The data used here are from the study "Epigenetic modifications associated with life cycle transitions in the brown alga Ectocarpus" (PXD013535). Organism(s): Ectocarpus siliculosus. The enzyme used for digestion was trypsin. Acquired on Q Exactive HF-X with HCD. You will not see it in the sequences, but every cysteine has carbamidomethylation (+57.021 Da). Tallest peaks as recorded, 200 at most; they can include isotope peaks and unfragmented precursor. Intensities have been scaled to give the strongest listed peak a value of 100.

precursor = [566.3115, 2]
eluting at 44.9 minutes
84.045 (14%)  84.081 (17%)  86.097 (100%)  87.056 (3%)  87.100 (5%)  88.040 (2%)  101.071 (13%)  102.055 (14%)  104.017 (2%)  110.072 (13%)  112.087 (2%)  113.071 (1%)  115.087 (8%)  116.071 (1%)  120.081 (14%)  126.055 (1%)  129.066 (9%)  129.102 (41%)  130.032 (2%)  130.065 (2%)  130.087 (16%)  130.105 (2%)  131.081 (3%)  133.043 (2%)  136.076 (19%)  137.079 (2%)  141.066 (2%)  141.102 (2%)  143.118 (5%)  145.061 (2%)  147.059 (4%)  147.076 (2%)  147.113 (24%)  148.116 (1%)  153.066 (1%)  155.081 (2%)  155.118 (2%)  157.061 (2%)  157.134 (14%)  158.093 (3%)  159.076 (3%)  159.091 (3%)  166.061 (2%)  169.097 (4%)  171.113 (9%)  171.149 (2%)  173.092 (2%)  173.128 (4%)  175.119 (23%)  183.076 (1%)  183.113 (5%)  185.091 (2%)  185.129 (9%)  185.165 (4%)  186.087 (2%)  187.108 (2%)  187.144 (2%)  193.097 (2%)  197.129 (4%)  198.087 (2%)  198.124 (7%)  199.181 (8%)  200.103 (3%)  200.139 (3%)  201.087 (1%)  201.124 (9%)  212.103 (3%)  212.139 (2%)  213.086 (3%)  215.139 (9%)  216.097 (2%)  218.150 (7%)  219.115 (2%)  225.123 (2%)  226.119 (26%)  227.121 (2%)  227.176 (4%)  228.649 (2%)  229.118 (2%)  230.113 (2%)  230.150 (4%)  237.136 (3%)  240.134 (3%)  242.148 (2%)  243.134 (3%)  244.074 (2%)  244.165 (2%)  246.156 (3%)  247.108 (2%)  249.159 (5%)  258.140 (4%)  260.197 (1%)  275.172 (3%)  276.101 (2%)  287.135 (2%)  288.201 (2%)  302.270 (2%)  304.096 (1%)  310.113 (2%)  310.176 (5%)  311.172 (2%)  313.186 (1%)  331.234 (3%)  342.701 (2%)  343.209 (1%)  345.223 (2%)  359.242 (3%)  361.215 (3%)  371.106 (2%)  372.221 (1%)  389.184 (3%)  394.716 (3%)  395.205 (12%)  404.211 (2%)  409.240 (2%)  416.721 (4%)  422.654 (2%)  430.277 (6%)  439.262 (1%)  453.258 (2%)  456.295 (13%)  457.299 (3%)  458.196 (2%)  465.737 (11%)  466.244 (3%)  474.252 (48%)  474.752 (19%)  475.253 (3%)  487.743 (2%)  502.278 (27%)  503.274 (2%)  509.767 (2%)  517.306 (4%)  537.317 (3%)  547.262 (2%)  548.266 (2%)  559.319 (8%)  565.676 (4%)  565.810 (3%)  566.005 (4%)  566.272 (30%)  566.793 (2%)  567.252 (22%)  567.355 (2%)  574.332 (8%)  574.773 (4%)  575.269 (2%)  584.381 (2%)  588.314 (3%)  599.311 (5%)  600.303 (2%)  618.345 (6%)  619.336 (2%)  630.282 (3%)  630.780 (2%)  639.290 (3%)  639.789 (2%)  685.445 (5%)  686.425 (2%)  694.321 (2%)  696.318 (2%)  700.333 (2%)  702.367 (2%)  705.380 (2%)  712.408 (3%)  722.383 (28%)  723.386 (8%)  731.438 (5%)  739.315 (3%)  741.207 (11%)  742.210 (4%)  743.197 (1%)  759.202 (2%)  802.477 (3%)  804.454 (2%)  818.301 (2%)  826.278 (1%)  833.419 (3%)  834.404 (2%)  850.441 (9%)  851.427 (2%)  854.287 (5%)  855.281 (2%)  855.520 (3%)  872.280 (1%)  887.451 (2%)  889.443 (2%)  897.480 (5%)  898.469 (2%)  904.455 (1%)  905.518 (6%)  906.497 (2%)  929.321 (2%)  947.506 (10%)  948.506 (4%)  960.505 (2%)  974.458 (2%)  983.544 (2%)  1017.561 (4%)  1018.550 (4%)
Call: IAPQYEALAR
Reliability: secure, 99%
PTMs: none
Calculated monoisotopic mass: 1130.6084 Da
Error: +0.0 ppm
Matched intensity: 35%
Species: Ectocarpus siliculosus
Neutral mass: 1130.608 Da
Assignments:
- 84.045: immonium E-H2O
- 86.097: immonium L/I
- 87.100: immonium L/I M+1
- 101.071: immonium Q
- 102.055: immonium E
- 112.087: immonium R-NH3
- 136.076: immonium Y
- 137.079: immonium Y M+1
- 157.134: a2
- 158.093: y1-NH3
- 175.119: y1
- 185.129: b2
- 246.156: y2
- 359.242: y3
- 389.184: int PQY
- 416.721: y7-H2O++
- 430.277: y4
- 465.737: y8-NH3++
- 474.252: y8++
- 474.752: y8++ M+1
- 475.253: y8++ M+2
- 509.767: y9++
- 559.319: y5
- 722.383: y6
- 723.386: y6 M+1
- 833.419: y7-NH3
- 850.441: y7
- 947.506: y8
- 948.506: y8 M+1